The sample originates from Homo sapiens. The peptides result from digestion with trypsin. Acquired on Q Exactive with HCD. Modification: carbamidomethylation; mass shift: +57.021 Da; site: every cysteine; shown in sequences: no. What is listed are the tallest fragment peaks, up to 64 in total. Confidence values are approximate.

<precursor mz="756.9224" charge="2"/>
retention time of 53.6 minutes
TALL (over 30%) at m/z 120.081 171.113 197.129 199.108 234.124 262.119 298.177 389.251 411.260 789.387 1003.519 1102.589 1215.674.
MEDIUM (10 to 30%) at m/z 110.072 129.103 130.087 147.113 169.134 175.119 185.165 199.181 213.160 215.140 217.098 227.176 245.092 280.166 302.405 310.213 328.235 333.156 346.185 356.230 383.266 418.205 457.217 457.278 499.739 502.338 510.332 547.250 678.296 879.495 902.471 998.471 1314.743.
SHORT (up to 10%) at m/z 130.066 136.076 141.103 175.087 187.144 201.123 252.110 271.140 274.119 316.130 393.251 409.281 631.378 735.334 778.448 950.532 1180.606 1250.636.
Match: TPVIVTLK(+114.04)ENER (99%)
Elemental formula: C65H113N19O22
Monoisotopic mass: 1511.8308 Da
Precursor error: -0.3 ppm
Matched intensity: 59%
Backbone bonds with an ion: 9 of 11
Protein: Hypoxia up-regulated protein 1 (HYOU1, Q9Y4L1)
Location: 68-79
Organism: Homo sapiens
Measured neutral mass: 1511.830 Da
Order not fixed by the main ion series: T1-P2, N10-E11
What each peak is:
169.134  int. PV-CO
171.113  a2
175.119  y1
185.165  int. VI-CO
187.144  int. TL-CO
197.129  int. PV
199.108  b2
201.123  int. VT
213.160  int. VI
215.140  int. TL
280.166  b3-H2O
298.177  b3
310.213  int. PVI
328.235  int. LK(+114.04)-CO
356.230  int. LK(+114.04)
383.266  a4
393.251  b4-H2O
409.281  int. PVIV
411.260  b4
418.205  y3
457.278  int. TLK(+114.04)
510.332  b5
547.250  y4
789.387  y5
902.471  y6
1003.519  y7
1102.589  y8
1215.674  y9
1314.743  y10